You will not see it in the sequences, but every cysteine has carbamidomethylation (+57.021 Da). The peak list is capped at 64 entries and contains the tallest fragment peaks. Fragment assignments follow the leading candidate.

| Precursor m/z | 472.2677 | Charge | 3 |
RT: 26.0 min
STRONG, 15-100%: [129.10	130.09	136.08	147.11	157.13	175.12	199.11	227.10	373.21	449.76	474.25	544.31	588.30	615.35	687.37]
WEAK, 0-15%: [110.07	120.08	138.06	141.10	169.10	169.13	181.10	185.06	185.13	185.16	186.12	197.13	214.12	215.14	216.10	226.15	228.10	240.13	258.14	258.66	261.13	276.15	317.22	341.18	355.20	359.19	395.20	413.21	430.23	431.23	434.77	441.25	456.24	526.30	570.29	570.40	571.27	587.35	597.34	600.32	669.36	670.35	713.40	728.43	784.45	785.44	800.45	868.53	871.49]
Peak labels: 147.11 y(1) | 276.15 y(2) | 373.21 y(3) | 474.25 y(4) | 588.30 y(5) | 687.37 y(6) | 800.45 y(7) | 871.49 y(8) | 186.12 b(2) | 431.23 b(5) | 544.31 b(6) | 615.35 b(7) | 728.43 b(8) | 129.10 y(1)-H2O | 130.09 y(1)-NH3 | 258.14 y(2)-H2O | 355.20 y(3)-H2O | 456.24 y(4)-H2O | 570.29 y(5)-H2O | 571.27 y(5)-NH3 | 669.36 y(6)-H2O | 169.10 b(2)-NH3 | 413.21 b(5)-H2O | 526.30 b(6)-H2O | 597.34 b(7)-H2O | 587.35 a(7) | 157.13 int. LA-CO | 181.10 int. TP-H2O | 185.13 int. LA | 197.13 int. TL-H2O | 199.11 int. TP | 214.12 int. VN | 215.14 int. TL | 216.10 int. NT | 227.10 int. PE | 359.19 int. GSTL
Putative IDs:
1. GKGSTLAIVNTPEK (99%)
Theoretical neutral mass: 1413.7827 Da
Backbone bonds with an ion: 10 of 13
Order not fixed by the main ion series: G1-K2, G3-T5

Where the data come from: Recorded for this sample: run type: standard. Method used for fragmentation: HCD. No biological sample was used; the peptides were synthesised.